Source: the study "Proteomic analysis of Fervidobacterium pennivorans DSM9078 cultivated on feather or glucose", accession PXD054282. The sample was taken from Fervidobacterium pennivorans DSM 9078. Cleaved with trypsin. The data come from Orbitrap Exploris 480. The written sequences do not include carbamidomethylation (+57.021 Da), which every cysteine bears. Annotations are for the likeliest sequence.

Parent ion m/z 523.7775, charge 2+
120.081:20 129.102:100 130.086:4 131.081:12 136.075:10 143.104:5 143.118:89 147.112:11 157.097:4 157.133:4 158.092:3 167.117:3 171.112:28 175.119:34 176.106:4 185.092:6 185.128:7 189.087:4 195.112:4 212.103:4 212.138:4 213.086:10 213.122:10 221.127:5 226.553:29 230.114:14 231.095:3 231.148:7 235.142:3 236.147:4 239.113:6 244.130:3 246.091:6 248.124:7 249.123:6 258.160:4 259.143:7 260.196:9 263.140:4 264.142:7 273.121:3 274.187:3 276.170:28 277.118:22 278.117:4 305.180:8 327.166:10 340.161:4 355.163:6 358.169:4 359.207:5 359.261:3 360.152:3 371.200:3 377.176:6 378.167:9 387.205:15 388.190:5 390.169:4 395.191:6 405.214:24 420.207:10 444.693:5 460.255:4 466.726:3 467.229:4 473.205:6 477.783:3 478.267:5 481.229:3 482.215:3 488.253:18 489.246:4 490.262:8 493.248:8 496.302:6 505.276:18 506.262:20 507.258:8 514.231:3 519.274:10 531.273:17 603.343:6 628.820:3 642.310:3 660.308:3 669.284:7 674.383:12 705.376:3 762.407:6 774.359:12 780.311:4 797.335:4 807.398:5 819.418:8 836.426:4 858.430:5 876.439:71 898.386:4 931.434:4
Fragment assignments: [(129.10, "y1-H2O"), (130.09, "y1-NH3"), (143.12, "a2"), (147.11, "y1"), (171.11, "b2"), (244.13, "int GSV"), (305.18, "y3"), (420.21, "y4"), (488.25, "y11 2+"), (519.27, "y5"), (705.38, "y7"), (819.42, "y9"), (858.43, "y10-H2O"), (876.44, "y10")]
Putative peptide: AVGGGSVVDSAK
Probability correct: 0.99
Modified residues: none
Calculated monoisotopic mass: 1045.5404 Da
Precursor mass error: +0.1 ppm
Share of listed intensity explained: 36%
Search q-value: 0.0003
From protein: Fe-dependent oxidoreductase, alcohol dehydrogenase (Ferpe_1959, H9UER4)
Residues whose order the peaks leave open: S6-V7, S10-A11